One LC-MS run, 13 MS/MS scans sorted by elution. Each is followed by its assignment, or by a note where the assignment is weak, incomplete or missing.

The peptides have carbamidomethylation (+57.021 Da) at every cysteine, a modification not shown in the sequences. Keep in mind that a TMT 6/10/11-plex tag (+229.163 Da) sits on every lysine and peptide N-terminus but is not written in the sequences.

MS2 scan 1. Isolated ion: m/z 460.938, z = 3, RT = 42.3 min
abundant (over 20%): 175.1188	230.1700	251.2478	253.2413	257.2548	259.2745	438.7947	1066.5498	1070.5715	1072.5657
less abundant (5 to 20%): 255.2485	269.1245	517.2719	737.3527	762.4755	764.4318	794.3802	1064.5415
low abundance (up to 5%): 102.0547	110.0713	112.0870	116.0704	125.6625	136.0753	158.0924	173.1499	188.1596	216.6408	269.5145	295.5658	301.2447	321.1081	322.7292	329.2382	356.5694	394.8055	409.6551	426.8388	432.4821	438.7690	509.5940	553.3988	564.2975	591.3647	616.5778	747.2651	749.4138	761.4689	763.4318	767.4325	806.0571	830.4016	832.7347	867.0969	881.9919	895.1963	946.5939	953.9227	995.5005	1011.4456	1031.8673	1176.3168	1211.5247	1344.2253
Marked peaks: y1+ +R at 175.1188 | y5+ at 517.2719 | y7+ +GY at 737.3527 | y8+ +G at 794.3802 | b2++ +KG at 322.7292 | y1-NH3+ at 158.0924 | immonium E at 102.0547 | immonium R-NH3 at 112.0870 | immonium Y at 136.0753 | tag ion at 230.1700
Shortlist: {"KGGYGGVER": "favoured"}
Precursor neutral mass: 1379.792 Da

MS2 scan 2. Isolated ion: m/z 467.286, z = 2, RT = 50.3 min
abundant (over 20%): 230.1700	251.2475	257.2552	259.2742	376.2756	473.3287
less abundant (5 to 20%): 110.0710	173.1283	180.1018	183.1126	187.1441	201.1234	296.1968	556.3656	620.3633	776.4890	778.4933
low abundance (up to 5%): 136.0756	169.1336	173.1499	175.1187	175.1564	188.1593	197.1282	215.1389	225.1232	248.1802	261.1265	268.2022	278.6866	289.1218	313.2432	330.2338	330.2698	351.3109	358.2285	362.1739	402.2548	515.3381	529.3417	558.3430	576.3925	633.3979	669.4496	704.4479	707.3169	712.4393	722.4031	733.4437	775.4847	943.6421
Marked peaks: no ion series assigned
Shortlist: no confident match
Precursor neutral mass: 932.557 Da

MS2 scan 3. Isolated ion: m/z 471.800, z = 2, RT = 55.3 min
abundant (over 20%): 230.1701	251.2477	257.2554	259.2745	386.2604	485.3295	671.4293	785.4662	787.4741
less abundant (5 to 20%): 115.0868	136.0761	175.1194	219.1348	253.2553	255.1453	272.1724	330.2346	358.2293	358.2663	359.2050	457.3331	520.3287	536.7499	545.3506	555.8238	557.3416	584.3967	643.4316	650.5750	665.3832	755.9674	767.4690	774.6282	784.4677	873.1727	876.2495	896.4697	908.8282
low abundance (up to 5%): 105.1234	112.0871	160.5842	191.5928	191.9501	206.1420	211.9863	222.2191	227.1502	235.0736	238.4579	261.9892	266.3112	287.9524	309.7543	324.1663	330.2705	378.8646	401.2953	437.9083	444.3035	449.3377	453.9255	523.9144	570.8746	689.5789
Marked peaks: y1+ +R at 175.1194 | y2+ +P at 272.1724 | y3+ +S at 359.2050 | y5+ +VV at 557.3416 | b2+ +GV at 386.2604 | b3+ +V at 485.3295 | b4+ +V at 584.3967 | b5+ +S at 671.4293 | y2-NH3+ at 255.1453 | a2+ at 358.2663 | a3+ at 457.3331 | a5+ at 643.4316 | immonium R-NH3 at 112.0871 | tag ion at 230.1701
Shortlist: {"GVVVSPR": "favoured"}
Precursor neutral mass: 941.585 Da

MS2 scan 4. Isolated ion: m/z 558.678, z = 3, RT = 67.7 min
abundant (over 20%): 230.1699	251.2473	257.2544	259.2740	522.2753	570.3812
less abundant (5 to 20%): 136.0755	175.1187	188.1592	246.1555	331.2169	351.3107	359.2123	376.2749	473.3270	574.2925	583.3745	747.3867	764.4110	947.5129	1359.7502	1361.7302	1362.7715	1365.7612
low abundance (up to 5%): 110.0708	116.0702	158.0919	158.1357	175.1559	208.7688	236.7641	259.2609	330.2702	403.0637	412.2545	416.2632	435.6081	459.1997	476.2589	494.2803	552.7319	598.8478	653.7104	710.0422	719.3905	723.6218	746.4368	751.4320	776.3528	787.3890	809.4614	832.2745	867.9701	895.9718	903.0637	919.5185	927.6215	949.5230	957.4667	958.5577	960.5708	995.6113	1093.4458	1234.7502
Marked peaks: y1+ +K at 376.2749 | y2+ +P at 473.3270 | y3+ +P at 570.3812 | b1+ +E at 359.2123 | b2+ +Y at 522.2753 | b4+ +PQ at 747.3867 | a1+ at 331.2169 | a2+ at 494.2803 | a4+ at 719.3905 | int. PQK at 583.3745 | int. YPQK at 746.4368 | immonium Y at 136.0755 | tag ion at 230.1699
Shortlist: {"EYPQKPPK": "probable"}
Calculated mass: 1673.0121 Da | Precursor neutral mass: 1673.012 Da

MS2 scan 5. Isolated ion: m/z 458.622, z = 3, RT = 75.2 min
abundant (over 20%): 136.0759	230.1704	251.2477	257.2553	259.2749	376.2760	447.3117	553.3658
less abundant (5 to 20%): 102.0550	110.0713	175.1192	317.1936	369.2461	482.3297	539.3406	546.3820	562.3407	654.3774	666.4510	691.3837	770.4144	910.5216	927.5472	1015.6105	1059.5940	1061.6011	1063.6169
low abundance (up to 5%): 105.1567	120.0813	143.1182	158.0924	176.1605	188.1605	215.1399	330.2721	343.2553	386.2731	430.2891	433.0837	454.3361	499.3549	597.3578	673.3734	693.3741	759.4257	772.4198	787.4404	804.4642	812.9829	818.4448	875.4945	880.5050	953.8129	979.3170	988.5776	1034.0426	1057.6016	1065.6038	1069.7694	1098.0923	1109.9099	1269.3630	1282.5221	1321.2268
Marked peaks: y1+ +K at 376.2760 | y2+ +A at 447.3117 | y3+ +D at 562.3407 | y4+ +E at 691.3837 | y5+ +L at 804.4642 | y6+ +A at 875.4945 | y7+ +I at 988.5776 | b1+ +R at 386.2731 | b2+ +I at 499.3549 | b6+ at 927.5472 | y2-NH3+ at 430.2891 | y4-H2O+ at 673.3734 | y5-NH3+ at 787.4404 | b2-NH3+ at 482.3297 | b3-NH3+ at 553.3658 | b4-NH3+ at 666.4510 | b6-NH3+ at 910.5216 | immonium E at 102.0550 | tag ion at 230.1704
Shortlist: {"RIALEDAK": "secure"}
Calculated mass: 1372.8444 Da | Precursor neutral mass: 1372.844 Da

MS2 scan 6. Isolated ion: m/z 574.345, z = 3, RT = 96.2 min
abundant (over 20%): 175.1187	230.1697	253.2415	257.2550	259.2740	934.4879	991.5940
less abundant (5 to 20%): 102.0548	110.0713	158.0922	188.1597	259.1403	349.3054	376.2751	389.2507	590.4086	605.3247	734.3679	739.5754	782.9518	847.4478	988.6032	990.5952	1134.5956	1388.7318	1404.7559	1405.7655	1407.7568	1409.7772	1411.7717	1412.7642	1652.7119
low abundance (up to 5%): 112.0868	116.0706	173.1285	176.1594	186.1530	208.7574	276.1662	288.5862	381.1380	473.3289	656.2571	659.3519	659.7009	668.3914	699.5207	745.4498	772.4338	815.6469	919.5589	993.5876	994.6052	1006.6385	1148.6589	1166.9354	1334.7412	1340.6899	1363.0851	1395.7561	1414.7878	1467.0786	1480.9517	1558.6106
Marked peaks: y1+ +R at 175.1187 | y2+ +T at 276.1662 | y3+ +I at 389.2507 | y5+ +SE at 605.3247 | y6+ +E at 734.3679 | y7+ +L at 847.4478 | y8+ +S at 934.4879 | y10+ +SI at 1134.5956 | y1-NH3+ at 158.0922 | y2-NH3+ at 259.1403 | immonium E at 102.0548 | immonium R-NH3 at 112.0868 | tag ion at 230.1697
Shortlist: {"KSISLESEITR": "secure"}
Calculated mass: 1720.0136 Da | Precursor neutral mass: 1720.013 Da

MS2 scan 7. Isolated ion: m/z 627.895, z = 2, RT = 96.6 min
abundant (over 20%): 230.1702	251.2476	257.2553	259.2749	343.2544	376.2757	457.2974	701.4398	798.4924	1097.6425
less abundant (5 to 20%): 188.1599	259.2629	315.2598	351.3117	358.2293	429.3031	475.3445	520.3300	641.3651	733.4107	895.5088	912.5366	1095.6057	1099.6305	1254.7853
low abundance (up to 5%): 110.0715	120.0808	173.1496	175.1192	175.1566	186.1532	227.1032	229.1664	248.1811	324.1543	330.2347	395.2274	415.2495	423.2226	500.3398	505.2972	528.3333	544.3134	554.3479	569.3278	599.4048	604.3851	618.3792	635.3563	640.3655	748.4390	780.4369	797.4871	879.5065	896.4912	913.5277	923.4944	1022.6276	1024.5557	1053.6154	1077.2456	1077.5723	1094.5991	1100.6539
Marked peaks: y1+ +K at 376.2757 | y2+ +V at 475.3445 | y3+ +E at 604.3851 | y4+ +P at 701.4398 | y5+ +P at 798.4924 | y6+ +N at 912.5366 | b1+ +L at 343.2544 | b2+ +N at 457.2974 | b3+ +P at 554.3479 | b6+ +PEV at 879.5065 | y6-NH3+ at 895.5088 | a1+ at 315.2598 | a2+ at 429.3031 | precursor+ at 1254.7853 | int. PPE at 324.1543 | int. PPEV at 423.2226 | tag ion at 230.1702
Shortlist: {"LNPPEVK": "probable"}
Calculated mass: 1253.7749 Da | Precursor neutral mass: 1253.775 Da
Likely interfering peptide: QFLDSGK/2 at m/z 626.87, with b2+ at 505.2972 | y3+ at 520.3300 | b3+ at 618.3792 | y4+ at 635.3563 | b4+ at 733.4107 | y5+ at 748.4390

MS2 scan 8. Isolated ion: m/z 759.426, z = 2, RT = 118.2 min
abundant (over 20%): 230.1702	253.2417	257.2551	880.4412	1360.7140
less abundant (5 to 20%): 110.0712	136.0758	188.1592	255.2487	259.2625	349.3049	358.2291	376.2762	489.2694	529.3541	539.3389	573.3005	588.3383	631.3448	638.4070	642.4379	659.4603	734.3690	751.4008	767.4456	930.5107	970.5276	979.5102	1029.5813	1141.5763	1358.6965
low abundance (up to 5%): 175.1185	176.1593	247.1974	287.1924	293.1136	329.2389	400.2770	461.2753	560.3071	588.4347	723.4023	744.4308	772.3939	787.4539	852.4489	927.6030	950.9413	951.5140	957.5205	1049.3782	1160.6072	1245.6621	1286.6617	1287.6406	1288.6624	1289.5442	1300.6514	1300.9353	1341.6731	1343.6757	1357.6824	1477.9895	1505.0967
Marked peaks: y1+ +K at 376.2762 | y2+ +Y at 539.3389 | y3+ +V at 638.4070 | y4+ +E at 767.4456 | b4+ at 751.4008 | b5+ +E at 880.4412 | b6+ +V at 979.5102 | a4+ at 723.4023 | a5+ at 852.4489 | a6+ at 951.5140 | immonium Y at 136.0758 | tag ion at 230.1702
Shortlist: {"TIFCEVYK": "uncertain"}
Precursor neutral mass: 1516.837 Da

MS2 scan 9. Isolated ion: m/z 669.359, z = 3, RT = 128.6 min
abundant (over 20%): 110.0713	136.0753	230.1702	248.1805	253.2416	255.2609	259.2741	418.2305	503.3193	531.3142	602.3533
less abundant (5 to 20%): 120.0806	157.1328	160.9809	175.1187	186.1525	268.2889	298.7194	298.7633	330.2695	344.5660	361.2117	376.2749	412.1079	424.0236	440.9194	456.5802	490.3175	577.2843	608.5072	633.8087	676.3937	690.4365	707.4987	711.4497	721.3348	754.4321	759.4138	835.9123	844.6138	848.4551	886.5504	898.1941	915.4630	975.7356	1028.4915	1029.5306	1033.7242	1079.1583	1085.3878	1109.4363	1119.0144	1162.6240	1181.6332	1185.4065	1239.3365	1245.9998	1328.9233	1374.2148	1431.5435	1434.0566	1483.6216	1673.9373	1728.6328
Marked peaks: no ion series assigned
Shortlist: no reliable match
Precursor neutral mass: 2005.055 Da

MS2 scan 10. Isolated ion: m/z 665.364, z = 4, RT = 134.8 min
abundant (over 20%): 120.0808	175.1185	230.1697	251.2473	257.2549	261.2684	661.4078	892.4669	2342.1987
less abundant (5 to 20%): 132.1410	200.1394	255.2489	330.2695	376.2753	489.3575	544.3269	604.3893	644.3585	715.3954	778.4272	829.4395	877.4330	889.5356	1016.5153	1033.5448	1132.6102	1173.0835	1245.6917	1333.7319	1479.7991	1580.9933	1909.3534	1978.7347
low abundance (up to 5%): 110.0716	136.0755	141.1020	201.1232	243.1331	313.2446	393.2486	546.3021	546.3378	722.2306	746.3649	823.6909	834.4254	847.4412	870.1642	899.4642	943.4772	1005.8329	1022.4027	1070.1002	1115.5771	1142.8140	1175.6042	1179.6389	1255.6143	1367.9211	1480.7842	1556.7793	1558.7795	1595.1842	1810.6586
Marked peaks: y1+ +R at 175.1185 | y6+ at 1033.5448 | y7+ +V at 1132.6102 | y8+ +L at 1245.6917 | y10+ +FS at 1479.7991 | b6+ at 1179.6389 | y6-NH3+ at 1016.5153 | y7-NH3+ at 1115.5771 | immonium F at 120.0808 | tag ion at 230.1697
Shortlist: {"KDQDSFFSLVEENKER": "probable"}
Calculated mass: 2657.4269 Da | Precursor neutral mass: 2657.427 Da

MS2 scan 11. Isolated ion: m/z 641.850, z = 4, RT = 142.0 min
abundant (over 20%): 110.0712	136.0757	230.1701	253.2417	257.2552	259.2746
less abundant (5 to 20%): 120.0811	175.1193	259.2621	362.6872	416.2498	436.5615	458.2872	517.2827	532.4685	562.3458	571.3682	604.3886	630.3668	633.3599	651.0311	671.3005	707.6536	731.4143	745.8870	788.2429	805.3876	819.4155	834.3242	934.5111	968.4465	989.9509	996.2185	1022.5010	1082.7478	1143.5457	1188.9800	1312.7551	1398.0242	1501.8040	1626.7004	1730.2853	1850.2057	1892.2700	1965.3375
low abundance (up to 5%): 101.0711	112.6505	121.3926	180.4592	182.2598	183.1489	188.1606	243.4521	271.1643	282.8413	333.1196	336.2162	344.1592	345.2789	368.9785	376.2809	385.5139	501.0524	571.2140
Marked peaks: no ion series assigned
Shortlist: unassigned
Precursor neutral mass: 2563.371 Da

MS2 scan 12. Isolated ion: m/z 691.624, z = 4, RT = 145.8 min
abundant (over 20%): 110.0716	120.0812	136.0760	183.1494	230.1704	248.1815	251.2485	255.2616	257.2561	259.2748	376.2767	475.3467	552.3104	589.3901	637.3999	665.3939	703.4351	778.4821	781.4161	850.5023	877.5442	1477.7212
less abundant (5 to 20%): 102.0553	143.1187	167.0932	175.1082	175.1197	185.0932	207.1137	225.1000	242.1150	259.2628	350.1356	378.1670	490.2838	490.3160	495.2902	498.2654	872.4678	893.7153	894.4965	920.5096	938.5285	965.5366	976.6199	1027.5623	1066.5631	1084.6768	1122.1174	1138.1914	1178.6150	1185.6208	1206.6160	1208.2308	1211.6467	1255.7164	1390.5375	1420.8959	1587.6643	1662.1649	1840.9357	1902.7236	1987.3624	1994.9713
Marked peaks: no ion series assigned
Shortlist: unassigned
Precursor neutral mass: 2762.467 Da

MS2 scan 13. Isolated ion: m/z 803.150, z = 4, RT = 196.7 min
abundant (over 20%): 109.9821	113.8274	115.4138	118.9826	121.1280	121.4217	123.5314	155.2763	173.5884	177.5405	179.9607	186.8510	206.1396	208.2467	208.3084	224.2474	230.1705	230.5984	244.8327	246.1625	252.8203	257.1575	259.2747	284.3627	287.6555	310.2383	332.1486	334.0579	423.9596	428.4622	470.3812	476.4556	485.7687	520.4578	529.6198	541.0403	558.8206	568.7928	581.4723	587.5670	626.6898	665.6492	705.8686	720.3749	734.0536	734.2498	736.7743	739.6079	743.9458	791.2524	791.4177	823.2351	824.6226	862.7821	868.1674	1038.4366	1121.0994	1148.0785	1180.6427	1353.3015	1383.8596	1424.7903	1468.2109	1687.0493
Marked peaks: no ion series assigned
Shortlist: not identified
Precursor neutral mass: 3208.571 Da

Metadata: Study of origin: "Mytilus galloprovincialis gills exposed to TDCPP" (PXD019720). The analysed material came from Mytilus galloprovincialis. Recorded for this sample: run type: fraction series; material: gills; mixed conditions: control, solvent control (acetone) and TDCPP 10 µg/L at 7 and 28 days; extract: high pH reversed-phase peptide fraction; fraction: fraction 5. The digesting enzyme was trypsin. Which instrument? LTQ Orbitrap Elite.